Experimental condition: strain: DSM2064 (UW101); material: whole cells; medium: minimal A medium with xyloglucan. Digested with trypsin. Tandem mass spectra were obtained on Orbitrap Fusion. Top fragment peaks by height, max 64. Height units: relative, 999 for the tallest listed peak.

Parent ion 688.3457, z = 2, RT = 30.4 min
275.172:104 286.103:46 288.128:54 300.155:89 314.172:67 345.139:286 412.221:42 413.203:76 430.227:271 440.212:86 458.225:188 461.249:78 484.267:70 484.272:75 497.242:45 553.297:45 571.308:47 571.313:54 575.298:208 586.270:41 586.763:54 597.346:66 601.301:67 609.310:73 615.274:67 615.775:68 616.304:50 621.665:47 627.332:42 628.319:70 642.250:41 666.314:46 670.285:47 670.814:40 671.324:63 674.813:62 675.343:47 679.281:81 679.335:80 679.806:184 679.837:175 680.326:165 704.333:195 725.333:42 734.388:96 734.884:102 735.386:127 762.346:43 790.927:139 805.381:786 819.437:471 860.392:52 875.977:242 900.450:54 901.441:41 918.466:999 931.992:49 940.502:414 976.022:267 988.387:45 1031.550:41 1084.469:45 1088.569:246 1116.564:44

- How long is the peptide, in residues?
  12 residues.

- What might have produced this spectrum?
  SAEGILTENWQK
Certainty: 99%

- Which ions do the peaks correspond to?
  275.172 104 y2+
286.103 46 ?
288.128 54 ?
300.155 89 EGI internal
314.172 67 ?
345.139 286 b4+
412.221 42 ?
413.203 76 ?
430.227 271 a5+
440.212 86 b5-H2O+
458.225 188 b5+
461.249 78 y3+
484.267 70 ?
484.272 75 ?
497.242 45 ?
553.297 45 b6-H2O+
571.308 47 b6+
571.313 54 ?
575.298 208 y4+
586.270 41 ?
586.763 54 ?
597.346 66 ?
601.301 67 ?
609.310 73 y10++
615.274 67 ?
615.775 68 ?
616.304 50 ?
621.665 47 ?
627.332 42 ?
628.319 70 ?
642.250 41 ?
666.314 46 ?
670.285 47 ?
670.814 40 ?
671.324 63 ?
674.813 62 ?
675.343 47 ?
679.281 81 ?
679.335 80 precursor-H2O++
679.806 184 ?
679.837 175 precursor-NH3++
680.326 165 ?
704.333 195 y5+
725.333 42 ?
734.388 96 ?
734.884 102 ?
735.386 127 ?
762.346 43 ?
790.927 139 ?
805.381 786 y6+
819.437 471 ?
860.392 52 ?
875.977 242 ?
900.450 54 y7-H2O+
901.441 41 y7-NH3+
918.466 999 y7+
931.992 49 ?
940.502 414 ?
976.022 267 ?
988.387 45 ?
1031.550 41 y8+
1084.469 45 ?
1088.569 246 y9+
1116.564 44 ?